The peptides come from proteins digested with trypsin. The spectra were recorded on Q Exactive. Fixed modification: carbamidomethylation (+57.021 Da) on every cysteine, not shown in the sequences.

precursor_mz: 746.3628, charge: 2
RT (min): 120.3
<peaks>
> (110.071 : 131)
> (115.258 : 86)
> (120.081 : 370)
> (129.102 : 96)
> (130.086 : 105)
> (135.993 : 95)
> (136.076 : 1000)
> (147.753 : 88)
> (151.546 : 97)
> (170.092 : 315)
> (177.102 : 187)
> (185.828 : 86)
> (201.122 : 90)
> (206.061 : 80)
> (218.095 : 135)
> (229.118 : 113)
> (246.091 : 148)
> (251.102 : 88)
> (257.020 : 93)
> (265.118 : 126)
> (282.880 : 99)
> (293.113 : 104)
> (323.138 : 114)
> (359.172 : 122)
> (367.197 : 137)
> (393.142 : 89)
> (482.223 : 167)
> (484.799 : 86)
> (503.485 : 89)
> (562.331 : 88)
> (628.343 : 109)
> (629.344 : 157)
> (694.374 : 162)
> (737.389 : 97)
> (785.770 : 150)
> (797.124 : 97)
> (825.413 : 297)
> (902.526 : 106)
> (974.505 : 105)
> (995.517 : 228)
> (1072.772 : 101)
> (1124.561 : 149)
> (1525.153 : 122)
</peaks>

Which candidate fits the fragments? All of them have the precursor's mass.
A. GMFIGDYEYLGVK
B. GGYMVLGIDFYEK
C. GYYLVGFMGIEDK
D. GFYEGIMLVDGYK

D, peptide GFYEGIMLVDGYK. For the b and y ions, the match counts are 0 for A, 0 for B, 0 for C and 6 for D.

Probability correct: 99%
What each peak is:
F immonium: 120.08
y1-18: 129.10
y1-17: 130.09
Y immonium: 136.08
a2: 177.10
internal YE-28: 265.12
internal YE: 293.11
y3: 367.20
y4: 482.22
y6: 694.37
y7: 825.41
y9: 995.52
y10: 1124.56